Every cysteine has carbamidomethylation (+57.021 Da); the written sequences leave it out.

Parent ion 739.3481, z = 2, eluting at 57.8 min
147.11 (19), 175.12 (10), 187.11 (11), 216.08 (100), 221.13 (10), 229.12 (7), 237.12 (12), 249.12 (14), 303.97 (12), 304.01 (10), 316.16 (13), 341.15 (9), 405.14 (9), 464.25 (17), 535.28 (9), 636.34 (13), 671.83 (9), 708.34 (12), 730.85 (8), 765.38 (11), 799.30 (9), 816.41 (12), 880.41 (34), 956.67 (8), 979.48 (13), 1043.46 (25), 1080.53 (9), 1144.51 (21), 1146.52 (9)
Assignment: VSFTYDETAGM(ox)LK (confidence 0.99)
PTMs: oxidation on M11
Calculated mass: 1476.6806 Da
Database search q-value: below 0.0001
Species: Bos taurus
Neutral mass: 1476.682 Da
Order taken from the database: V1-S2, G10-L12
Peak assignments: 147.11 y1 | 464.25 y4 | 535.28 y5 | 636.34 y6 | 765.38 y7 | 880.41 y8 | 1043.46 y9 | 1144.51 y10 | 187.11 b2 | 816.41 y8-CH4SO | 316.16 b3-H2O

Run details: The sample is from Bos taurus. Sample conditions: material: hypothalamic arcuate nucleus. Digestion of the proteins employed trypsin. Run on Q Exactive HF, fragmented with HCD.